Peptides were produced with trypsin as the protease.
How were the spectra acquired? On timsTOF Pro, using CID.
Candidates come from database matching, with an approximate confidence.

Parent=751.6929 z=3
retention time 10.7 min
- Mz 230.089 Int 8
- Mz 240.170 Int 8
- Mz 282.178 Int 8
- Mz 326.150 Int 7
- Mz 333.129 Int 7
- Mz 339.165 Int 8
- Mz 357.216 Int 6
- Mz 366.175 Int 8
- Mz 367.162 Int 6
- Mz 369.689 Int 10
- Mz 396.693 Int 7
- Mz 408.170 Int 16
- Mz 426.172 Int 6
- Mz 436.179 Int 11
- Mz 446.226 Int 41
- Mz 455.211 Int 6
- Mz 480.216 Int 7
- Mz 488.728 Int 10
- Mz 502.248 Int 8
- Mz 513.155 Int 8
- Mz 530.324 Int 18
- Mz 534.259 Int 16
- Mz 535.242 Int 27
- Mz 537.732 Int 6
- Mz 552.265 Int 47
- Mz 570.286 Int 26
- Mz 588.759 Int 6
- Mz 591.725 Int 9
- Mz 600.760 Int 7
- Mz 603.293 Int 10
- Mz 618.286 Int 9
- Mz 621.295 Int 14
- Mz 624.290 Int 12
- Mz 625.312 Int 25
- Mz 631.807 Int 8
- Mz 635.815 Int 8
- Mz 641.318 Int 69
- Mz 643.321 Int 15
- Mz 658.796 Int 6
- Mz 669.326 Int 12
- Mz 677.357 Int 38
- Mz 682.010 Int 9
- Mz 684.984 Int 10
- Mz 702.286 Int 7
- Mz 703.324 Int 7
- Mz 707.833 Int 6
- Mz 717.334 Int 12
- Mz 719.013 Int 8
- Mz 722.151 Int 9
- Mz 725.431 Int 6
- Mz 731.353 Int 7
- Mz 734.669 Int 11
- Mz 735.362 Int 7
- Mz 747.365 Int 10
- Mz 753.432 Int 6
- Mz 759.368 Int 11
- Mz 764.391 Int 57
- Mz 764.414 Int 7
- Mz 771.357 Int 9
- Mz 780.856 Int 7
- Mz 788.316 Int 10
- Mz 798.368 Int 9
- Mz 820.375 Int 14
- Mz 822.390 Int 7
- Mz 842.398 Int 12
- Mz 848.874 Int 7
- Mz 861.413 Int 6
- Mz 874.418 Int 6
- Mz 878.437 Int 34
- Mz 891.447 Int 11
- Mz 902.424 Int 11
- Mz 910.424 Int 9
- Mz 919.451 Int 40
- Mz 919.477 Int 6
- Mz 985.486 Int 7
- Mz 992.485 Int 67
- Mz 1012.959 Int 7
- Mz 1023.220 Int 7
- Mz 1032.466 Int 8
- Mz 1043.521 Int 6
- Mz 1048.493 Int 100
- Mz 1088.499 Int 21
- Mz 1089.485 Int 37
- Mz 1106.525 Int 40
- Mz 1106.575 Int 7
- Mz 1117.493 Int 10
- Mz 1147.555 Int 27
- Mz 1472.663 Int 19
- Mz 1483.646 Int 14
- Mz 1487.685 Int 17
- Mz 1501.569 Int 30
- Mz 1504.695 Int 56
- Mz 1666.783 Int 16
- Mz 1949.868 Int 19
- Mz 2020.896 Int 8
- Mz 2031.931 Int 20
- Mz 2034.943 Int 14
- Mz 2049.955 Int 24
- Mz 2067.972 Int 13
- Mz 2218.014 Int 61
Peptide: no confident match